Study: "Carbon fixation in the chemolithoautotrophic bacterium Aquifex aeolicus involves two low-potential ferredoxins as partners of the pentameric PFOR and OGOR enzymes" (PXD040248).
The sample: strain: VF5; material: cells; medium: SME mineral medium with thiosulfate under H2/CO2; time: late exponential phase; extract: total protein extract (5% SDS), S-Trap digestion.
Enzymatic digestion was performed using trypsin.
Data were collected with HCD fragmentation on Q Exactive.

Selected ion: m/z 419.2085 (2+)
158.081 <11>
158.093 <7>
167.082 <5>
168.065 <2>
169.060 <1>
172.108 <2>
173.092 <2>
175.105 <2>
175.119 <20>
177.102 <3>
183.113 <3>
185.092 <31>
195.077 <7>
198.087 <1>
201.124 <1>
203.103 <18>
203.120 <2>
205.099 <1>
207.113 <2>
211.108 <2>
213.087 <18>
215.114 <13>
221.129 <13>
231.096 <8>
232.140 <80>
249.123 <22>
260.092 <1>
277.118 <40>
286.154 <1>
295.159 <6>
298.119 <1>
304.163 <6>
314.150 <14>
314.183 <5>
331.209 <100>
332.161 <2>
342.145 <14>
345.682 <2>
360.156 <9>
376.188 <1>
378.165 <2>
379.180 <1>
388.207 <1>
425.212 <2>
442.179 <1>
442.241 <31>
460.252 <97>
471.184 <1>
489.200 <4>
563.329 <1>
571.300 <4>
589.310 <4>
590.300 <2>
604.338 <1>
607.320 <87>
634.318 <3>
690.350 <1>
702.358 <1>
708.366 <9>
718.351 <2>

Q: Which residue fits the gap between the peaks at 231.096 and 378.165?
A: Measured gap 147.069 versus residue mass 147.068: a match to phenylalanine (F).

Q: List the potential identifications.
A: ETFEVGR (99%)

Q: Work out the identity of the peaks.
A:
331.21 → y3
460.25 → y4
607.32 → y5
232.14 → y2
277.12 → int(FE)
442.24 → y4-H2O
249.12 → int(TF)
175.12 → y1
213.09 → b2-H2O
203.10 → a2
221.13 → int(TF-CO)
215.11 → y2-NH3
360.16 → b3-H2O
708.37 → y6
231.10 → b2
158.09 → y1-NH3
295.16 → y5-H2O++
304.16 → y5++
314.18 → y3-NH3
489.20 → b4-H2O
589.31 → y5-H2O
345.68 → y6-H2O++
378.17 → b3
376.19 → int(FEV)
690.35 → y6-H2O

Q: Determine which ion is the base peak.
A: The peak at m/z 331.209 is the ion y3, which here means the last 3 residues (VGR), charge 1+.

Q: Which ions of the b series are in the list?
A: b2 and b3.

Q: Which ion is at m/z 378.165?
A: Peak at m/z 378.165, assigned b3: the first 3 residues (ETF), charge 1+.

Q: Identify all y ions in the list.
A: y1, y2, y3, y4, y5 and y6.